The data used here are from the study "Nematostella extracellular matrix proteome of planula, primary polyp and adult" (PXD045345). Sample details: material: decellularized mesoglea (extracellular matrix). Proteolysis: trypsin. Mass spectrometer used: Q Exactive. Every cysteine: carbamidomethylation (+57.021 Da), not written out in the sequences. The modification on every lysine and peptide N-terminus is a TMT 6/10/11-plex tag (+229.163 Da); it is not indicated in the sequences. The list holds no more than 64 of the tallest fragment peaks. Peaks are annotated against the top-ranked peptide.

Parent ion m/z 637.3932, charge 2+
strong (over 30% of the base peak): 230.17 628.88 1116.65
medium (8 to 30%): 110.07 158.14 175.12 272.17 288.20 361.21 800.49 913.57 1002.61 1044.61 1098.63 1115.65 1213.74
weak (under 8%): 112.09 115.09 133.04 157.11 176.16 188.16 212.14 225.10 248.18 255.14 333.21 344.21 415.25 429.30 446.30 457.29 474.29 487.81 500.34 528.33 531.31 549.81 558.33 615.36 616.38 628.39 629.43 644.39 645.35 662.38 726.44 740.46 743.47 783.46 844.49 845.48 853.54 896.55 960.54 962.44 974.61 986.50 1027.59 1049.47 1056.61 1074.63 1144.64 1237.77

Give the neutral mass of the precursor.
Result 1272.772 Da; calc: (m/z − 1.00728) × 2.

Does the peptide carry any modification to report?
No modifications to list.

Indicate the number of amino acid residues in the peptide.
A total of 7 residues.

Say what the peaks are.
- y1 +R, 175.12
- y2 +P, 272.17
- y3 +K, 629.43
- y4 +N, 743.47
- y5 +G, 800.49
- y6 +I, 913.57
- y6 2+, 457.29
- b1 +M, 361.21
- b2 +I, 474.29
- b3 +G, 531.31
- b4 +N, 645.35
- b5 +K, 1002.61
- y1-H2O, 157.11
- y2-NH3, 255.14
- y4-NH3, 726.44
- y5-NH3, 783.46
- y6-NH3, 896.55
- a1, 333.21
- a2, 446.30
- a5, 974.61
- prec-H2O 2+, 628.39
- prec-NH3 2+, 628.88
- imm(R-NH3), 112.09
- intact tag, 230.17

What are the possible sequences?
MIGNKPR (prob. 0.99)

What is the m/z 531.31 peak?
m/z 531.31: b3, the first 3 residues (MIG), charge 1+.

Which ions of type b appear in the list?
b1, b2, b3, b4 and b5.